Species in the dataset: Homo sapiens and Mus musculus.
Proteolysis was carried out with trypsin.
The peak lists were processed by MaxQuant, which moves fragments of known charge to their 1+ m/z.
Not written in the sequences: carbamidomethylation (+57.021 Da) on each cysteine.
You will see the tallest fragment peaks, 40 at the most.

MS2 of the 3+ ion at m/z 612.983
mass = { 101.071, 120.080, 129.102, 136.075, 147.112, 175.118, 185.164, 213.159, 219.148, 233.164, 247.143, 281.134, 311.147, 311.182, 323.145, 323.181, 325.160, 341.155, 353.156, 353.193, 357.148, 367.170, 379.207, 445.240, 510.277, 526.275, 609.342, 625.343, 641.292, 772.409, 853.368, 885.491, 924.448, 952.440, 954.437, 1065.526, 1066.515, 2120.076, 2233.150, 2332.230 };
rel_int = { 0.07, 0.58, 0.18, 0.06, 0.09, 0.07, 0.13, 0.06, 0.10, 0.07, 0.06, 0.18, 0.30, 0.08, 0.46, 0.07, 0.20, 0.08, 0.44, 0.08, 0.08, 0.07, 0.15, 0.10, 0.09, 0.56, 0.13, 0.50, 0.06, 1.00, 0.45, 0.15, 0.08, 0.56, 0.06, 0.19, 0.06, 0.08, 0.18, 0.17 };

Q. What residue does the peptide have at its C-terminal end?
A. The residue is arginine (R).

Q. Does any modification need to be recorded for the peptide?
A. Yes, list oxidation on M1.

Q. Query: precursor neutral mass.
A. 1835.927 Da, found by subtracting 1.00728 from the m/z and multiplying the difference by 3.

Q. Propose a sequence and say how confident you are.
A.
1. M[+15.9949]YKTTPDVIFVFGFR: very strong

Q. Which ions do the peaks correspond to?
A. imm. F at 120.080, imm. Y at 136.075, y1 at 175.118, int VI-CO at 185.164, int VI at 213.159, int FV-CO at 219.148, int FV at 247.143, y3 at 379.207, y4 at 526.275, y5 at 625.343, b5 at 641.292, y6 at 772.409, b7 at 853.368, y7 at 885.491, a8 at 924.448, b8 at 952.440, b9 at 1065.526

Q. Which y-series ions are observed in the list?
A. y1, y3, y4, y5, y6 and y7.

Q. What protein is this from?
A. Small ribosomal subunit protein eS24 (RPS24, P62847, Homo sapiens), residues 47 to 61.